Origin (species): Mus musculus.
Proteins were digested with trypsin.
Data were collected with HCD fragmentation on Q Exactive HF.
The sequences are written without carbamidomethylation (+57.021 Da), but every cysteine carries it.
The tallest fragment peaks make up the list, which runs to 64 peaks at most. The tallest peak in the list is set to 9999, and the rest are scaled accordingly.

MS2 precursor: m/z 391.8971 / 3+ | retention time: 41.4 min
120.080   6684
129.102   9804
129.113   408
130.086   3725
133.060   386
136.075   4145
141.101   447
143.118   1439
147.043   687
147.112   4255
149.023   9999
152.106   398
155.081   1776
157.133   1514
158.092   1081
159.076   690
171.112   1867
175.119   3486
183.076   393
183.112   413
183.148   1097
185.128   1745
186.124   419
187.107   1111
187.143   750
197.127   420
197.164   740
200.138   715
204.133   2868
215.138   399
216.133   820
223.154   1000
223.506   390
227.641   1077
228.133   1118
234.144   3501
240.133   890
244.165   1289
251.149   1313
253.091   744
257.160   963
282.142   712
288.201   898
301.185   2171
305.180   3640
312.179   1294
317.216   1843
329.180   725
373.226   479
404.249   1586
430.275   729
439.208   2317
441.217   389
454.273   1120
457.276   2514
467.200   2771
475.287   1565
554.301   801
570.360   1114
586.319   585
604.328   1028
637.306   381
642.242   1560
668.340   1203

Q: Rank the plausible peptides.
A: KQSLLEAVASK - 0.99

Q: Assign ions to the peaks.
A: 147.112 = y1, 234.144 = y2, 305.180 = y3, 404.249 = y4, 475.287 = y5, 604.328 = y6, 257.160 = b2, 457.276 = b4, 570.360 = b5, 129.102 = y1-H2O, 130.086 = y1-NH3, 216.133 = y2-H2O, 586.319 = y6-H2O, 240.133 = b2-NH3, 120.080 = b2-H2O++, 329.180 = int. QSL

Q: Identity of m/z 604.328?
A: Peak m/z 604.328 -> y6: the last 6 residues (EAVASK), charge 1+.

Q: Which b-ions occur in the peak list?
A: b2, b4 and b5.

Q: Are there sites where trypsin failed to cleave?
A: 1 in total, after K1.

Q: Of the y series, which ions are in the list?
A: y1, y2, y3, y4, y5 and y6.